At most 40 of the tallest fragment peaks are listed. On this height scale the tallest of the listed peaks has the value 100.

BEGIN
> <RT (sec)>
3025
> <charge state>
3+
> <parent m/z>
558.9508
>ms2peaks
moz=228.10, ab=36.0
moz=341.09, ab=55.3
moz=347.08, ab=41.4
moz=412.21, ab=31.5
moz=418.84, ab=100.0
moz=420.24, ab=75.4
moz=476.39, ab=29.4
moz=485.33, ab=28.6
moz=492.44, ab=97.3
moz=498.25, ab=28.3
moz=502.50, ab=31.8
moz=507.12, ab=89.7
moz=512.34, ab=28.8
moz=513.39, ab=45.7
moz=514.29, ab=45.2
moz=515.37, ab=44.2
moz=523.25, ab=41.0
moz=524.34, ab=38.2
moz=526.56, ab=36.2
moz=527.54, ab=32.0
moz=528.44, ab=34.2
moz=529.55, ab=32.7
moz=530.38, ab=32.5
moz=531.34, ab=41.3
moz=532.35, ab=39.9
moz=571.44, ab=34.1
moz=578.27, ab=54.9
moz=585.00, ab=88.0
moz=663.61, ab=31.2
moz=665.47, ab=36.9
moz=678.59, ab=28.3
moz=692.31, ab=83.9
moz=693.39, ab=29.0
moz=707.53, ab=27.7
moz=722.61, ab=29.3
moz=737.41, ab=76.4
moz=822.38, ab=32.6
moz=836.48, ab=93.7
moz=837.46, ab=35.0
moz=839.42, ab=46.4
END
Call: VRIPDVGVFNAC[+57.0215]GDR
P(correct): 0.99
Modified residues: carbamidomethylation on C12
Mass error: -0.1 ppm
Explained intensity: 51%
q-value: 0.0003
Protein: RNA-editing substrate-binding complex 6 protein domain-containing protein (TCDM_02875, V5B510)
Protein's organism: Trypanosoma cruzi
Measured neutral mass: 1673.831 Da
Residues whose order the peaks leave open: V1-V6, G13-R15
Assignments:
347.08 y3
507.12 y4
578.27 y5
692.31 y6
839.42 y7
420.24 y7(2+)
498.25 y9(2+)
737.41 b7
836.48 b8
418.84 b8(2+)
492.44 b9(2+)
585.00 b11(2+)
228.10 a2
837.46 b8 13C

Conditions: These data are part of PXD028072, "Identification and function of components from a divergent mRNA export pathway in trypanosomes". Sample: Trypanosoma cruzi Dm28c. Digestion: trypsin. Acquisition instrument: LTQ Orbitrap XL ETD. MS2 resolution: low (0.5 m/z tolerance).